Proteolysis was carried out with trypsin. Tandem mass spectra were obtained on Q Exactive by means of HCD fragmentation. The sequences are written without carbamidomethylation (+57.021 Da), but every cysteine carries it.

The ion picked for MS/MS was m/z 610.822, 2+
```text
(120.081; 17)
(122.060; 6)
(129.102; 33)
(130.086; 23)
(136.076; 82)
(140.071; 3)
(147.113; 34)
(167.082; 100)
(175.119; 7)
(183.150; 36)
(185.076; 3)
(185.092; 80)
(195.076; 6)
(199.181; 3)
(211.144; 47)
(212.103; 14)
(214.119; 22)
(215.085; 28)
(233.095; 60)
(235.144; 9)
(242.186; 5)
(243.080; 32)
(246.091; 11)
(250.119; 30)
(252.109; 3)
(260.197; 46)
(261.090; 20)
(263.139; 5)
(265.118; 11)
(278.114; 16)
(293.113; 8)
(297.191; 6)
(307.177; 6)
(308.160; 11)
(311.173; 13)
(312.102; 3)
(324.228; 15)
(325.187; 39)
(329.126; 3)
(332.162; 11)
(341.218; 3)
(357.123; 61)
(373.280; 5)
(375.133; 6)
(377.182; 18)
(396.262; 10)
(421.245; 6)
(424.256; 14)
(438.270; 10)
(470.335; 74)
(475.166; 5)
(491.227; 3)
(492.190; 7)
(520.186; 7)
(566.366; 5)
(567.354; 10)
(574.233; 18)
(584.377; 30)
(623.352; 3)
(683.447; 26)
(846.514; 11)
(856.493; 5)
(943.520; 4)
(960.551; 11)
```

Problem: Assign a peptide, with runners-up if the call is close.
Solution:
  EMNYVNPIIK (prob. 0.99)

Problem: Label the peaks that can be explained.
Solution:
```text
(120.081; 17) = ?
(122.060; 6) = ?
(129.102; 33) = y1-H2O
(130.086; 23) = y1-NH3
(136.076; 82) = Y immonium
(140.071; 3) = ?
(147.113; 34) = y1
(167.082; 100) = ?
(175.119; 7) = ?
(183.150; 36) = int. PI-CO
(185.076; 3) = ?
(185.092; 80) = ?
(195.076; 6) = ?
(199.181; 3) = ?
(211.144; 47) = int. PI
(212.103; 14) = int. NP
(214.119; 22) = int. VN
(215.085; 28) = ?
(233.095; 60) = a2
(235.144; 9) = int. YV-CO
(242.186; 5) = y2-H2O
(243.080; 32) = b2-H2O
(246.091; 11) = int. MN
(250.119; 30) = int. NY-CO
(252.109; 3) = ?
(260.197; 46) = y2
(261.090; 20) = b2
(263.139; 5) = int. YV
(265.118; 11) = ?
(278.114; 16) = int. NY
(293.113; 8) = ?
(297.191; 6) = ?
(307.177; 6) = ?
(308.160; 11) = ?
(311.173; 13) = int. VNP
(312.102; 3) = ?
(324.228; 15) = int. PII
(325.187; 39) = int. NPI
(329.126; 3) = ?
(332.162; 11) = ?
(341.218; 3) = ?
(357.123; 61) = b3-H2O
(373.280; 5) = y3
(375.133; 6) = b3
(377.182; 18) = int. NYV
(396.262; 10) = ?
(421.245; 6) = ?
(424.256; 14) = int. VNPI
(438.270; 10) = int. NPII
(470.335; 74) = y4
(475.166; 5) = ?
(491.227; 3) = int. NYVN
(492.190; 7) = ?
(520.186; 7) = b4-H2O
(566.366; 5) = ?
(567.354; 10) = y5-NH3
(574.233; 18) = ?
(584.377; 30) = y5
(623.352; 3) = ?
(683.447; 26) = y6
(846.514; 11) = y7
(856.493; 5) = ?
(943.520; 4) = y8-NH3
(960.551; 11) = y8
```

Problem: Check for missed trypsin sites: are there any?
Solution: None were missed.

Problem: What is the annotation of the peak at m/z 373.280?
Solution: m/z 373.280 is y3: the last 3 residues (IIK), charge 1+.

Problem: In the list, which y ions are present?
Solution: y1, y2, y3, y4, y5, y6, y7 and y8.